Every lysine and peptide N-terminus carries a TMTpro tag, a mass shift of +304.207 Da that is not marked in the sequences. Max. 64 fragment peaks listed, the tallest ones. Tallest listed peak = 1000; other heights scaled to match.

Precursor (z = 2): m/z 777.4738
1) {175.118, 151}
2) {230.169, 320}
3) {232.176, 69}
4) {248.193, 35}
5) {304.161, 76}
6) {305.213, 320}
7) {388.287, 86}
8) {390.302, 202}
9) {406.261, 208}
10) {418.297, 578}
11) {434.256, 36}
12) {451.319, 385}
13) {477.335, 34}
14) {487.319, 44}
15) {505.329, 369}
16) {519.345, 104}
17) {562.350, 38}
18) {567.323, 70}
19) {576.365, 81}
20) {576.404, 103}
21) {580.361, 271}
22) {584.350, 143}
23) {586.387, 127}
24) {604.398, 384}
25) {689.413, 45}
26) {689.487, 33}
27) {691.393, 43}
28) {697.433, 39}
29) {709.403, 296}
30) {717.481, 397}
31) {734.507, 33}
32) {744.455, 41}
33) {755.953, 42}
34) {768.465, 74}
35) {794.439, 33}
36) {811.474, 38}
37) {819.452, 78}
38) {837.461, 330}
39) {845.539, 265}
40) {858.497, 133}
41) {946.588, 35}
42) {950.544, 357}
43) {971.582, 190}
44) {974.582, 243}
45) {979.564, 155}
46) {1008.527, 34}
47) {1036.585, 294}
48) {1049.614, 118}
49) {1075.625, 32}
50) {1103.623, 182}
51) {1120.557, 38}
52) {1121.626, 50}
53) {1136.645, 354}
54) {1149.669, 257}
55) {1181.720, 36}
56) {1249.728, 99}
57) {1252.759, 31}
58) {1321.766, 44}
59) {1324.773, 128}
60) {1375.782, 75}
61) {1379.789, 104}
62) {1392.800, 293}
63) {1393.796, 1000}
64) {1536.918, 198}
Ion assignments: 305.213 [tag ion], 390.302 [a1], 418.297 [b1], 451.319 [y1], 477.335 [a2], 487.319 [b2-H2O], 505.329 [b2], 562.350 [y2-H2O], 576.404 [a3], 580.361 [y2], 586.387 [b3-H2O], 604.398 [b3], 689.487 [a4], 691.393 [y3-H2O], 709.403 [y3], 717.481 [b4], 768.465 [p-H2O++], 819.452 [y4-H2O], 837.461 [y4], 845.539 [b5], 946.588 [a6], 950.544 [y5], 974.582 [b6], 1049.614 [y6], 1075.625 [a7], 1103.623 [b7], 1136.645 [y7]
Interpretation: LSVLQEEK
Est. probability: 0.65
Also possible: ISVLQEEK, probability 0.35
I/L variants: identical fragment masses.

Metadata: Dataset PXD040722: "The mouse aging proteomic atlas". The sample under study is from Mus musculus. Recorded for this sample: strain: C57BL/6J; genotype: wild type; mixed in run: ages 6, 15, 24 and 30 months. The sample was digested using trypsin. Spectra were acquired on Orbitrap Fusion Lumos.